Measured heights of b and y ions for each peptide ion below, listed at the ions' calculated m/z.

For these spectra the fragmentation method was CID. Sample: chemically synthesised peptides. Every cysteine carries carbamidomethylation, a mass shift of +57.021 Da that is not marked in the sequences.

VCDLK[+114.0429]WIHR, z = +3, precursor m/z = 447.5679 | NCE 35
156.593 10 (y2^2+)
175.119 70 (y1)
213.135 20 (y3^2+)
260.106 130 (b2)
306.174 40 (y4^2+)
312.178 180 (y2)
365.681 30 (b5^2+)
375.133 80 (b3)
425.262 160 (y3)
427.243 110 (y5^2+)
458.721 10 (b6^2+)
483.785 230 (y6^2+)
488.217 50 (b4)
515.263 30 (b7^2+)
541.299 940 (y7^2+)
583.792 30 (b8^2+)
611.341 160 (y4)
621.314 1000 (y8^2+)
730.355 30 (b5)
853.479 10 (y5)
916.435 10 (b6)

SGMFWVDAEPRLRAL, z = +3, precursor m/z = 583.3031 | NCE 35
276.101 70 (b3)
363.243 80 (y6^2+)
423.170 80 (b4)
427.764 40 (y7^2+)
463.283 90 (y8^2+)
520.796 130 (y9^2+)
570.330 290 (y10^2+)
609.249 70 (b5)
663.370 610 (y11^2+)
708.317 30 (b6)
725.478 20 (y6)
736.904 1000 (y12^2+)
802.424 90 (y13^2+)
808.904 60 (b14^2+)
823.344 10 (b7)
830.935 20 (y14^2+)

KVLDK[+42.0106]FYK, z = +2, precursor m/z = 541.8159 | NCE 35
228.171 40 (b2)
310.176 70 (y2)
313.697 10 (b5^2+)
341.255 40 (b3)
428.234 20 (y6^2+)
456.282 720 (b4)
457.245 140 (y3)
477.768 20 (y7^2+)
626.387 60 (b5)
627.350 940 (y4)
742.377 230 (y5)
773.456 120 (b6)
855.461 1000 (y6)
936.519 230 (b7)
954.529 850 (y7)

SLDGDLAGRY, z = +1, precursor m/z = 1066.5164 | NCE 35
466.241 20 (y4)
579.325 690 (y5)
672.320 20 (b7)
694.352 10 (y6)
751.373 1000 (y7)
866.400 40 (y8)
885.442 110 (b9)

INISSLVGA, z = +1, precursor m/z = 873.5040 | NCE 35
341.218 20 (b3)
428.250 10 (b4)
446.261 20 (y5)
515.282 70 (b5)
533.293 20 (y6)
628.366 280 (b6)
646.377 30 (y7)
727.435 1000 (b7)
760.420 20 (y8)
784.456 230 (b8)